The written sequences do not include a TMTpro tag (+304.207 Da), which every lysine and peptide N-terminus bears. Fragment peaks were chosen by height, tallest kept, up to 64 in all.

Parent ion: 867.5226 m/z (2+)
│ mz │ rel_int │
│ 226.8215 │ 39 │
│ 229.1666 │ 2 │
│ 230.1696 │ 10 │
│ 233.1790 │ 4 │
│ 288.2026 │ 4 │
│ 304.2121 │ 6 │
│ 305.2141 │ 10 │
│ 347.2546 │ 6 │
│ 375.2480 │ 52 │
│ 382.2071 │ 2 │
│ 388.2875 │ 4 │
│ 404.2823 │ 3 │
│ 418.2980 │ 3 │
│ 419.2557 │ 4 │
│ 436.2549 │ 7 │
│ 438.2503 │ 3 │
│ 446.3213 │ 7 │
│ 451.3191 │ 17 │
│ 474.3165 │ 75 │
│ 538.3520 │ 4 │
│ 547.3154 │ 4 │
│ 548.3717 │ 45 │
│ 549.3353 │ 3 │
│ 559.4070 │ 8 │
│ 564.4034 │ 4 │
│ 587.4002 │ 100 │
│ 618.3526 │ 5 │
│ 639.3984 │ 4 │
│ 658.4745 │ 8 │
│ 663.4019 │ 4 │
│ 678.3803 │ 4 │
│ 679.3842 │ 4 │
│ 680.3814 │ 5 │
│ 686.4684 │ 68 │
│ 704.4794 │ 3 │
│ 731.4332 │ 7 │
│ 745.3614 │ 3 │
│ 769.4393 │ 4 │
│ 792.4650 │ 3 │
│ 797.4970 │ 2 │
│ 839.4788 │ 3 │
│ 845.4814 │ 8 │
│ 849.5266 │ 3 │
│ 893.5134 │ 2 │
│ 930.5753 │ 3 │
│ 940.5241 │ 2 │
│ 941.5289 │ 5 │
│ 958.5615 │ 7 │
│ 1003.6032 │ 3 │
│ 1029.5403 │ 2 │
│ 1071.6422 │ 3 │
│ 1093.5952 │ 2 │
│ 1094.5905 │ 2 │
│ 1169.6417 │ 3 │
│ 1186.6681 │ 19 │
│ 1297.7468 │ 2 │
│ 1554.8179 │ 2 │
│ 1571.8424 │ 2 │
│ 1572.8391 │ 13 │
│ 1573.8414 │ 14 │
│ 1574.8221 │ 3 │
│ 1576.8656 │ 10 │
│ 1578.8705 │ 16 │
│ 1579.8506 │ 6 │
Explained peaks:
451.3191 y1 +K
548.3717 y2 +P
663.4019 y3 +D
1003.6032 y6 +NLI
419.2557 b1 +N
547.3154 b2 +Q
618.3526 b3 +A
731.4332 b4 +L
845.4814 b5 +N
958.5615 b6 +L
1071.6422 b7 +I
1186.6681 b8 +D
941.5289 b6-NH3
1169.6417 b8-NH3
305.2141 intact tag
Ranked matches: {"NQALNLIDPK": "almost certain, 99%"}
Mass error: -1.5 ppm
Matched intensity: 21%
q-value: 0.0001
Protein match: Uncharacterized protein (Bd3518, Q6MHM3)
Location: 54-63
Organism: Bdellovibrio bacteriovorus
Measured neutral mass: 1733.031 Da
Order taken from the database: none
Another precursor seems to contribute: MLELTAETSK, 2+, precursor 866.00. Ions: y2 538.3520, b2 549.3353, y3 639.3984, b3 678.3803, y5 839.4788, y6 940.5241

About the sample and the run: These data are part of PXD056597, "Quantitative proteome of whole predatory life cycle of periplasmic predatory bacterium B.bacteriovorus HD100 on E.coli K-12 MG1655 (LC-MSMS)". The analysed material came from Bdellovibrio bacteriovorus HD100. Conditions of this sample: strain: HD100 and K-12 MG1655; material: cell pellet; genotype: wild type; medium: Ca/HEPES buffer. The digestion used trypsin. The mass spectrometer used for acquisition was Orbitrap Fusion Lumos.